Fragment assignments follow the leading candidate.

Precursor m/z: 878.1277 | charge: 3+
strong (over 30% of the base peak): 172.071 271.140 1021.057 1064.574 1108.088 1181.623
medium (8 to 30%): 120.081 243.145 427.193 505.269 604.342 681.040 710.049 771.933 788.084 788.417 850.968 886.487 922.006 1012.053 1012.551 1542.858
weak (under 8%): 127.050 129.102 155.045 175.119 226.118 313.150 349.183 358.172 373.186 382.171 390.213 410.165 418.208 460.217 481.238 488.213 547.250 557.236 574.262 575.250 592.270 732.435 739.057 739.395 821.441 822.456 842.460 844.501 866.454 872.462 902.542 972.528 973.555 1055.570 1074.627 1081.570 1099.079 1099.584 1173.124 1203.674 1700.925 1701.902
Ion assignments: 175.119 = y1; 349.183 = y3; 505.269 = y5; 604.342 = y6; 732.435 = y7; 902.542 = y9; 1074.627 = y11; 1203.674 = y12; 1542.858 = y15; 771.933 = y15(2+); 822.456 = y16(2+); 1700.925 = y17; 850.968 = y17(2+); 886.487 = y18(2+); 922.006 = y19(2+); 972.528 = y20(2+); 1021.057 = y21(2+); 1108.088 = y23(2+); 1181.623 = y24(2+); 788.084 = y24(3+); 172.071 = b2; 271.140 = b3; 418.208 = b4; 592.270 = b6; 842.460 = y17-NH3(2+); 1012.053 = y21-H2O(2+); 1099.079 = y23-H2O(2+); 1099.584 = y23-NH3(2+); 155.045 = b2-NH3; 488.213 = b5-NH3; 574.262 = b6-H2O; 575.250 = b6-NH3; 243.145 = a3; 390.213 = a4; 313.150 = TPN internal; 120.081 = imm. F; 788.417 = y24(3+)+i; 1012.551 = y21-H2O(2+)+i
Putative peptide: GNVFSSPTAAGTPNKETAGLKVGVSSR
Chance of being right: 0.99
Modified residues: none
Mass error: -0.1 ppm
Intensity explained: 77%
Bond coverage: 18 of 26
Protein: Caldesmon (CALD1, Q05682)
Position in protein: 719-745
Taxon: Homo sapiens
Neutral mass: 2631.361 Da

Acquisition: This one is from Homo sapiens. Conditions of this sample: run type: fraction series; material: ureter tissue; clinical group: healthy; extract: whole tissue protein extract, OFFGel isoelectric focusing prefractionation, tryptic digest; method: Q Exactive, 120 min reversed-phase gradient, DDA; fraction: OFFGel fraction 5. Peptides were generated by digestion with trypsin. Fragmentation: HCD.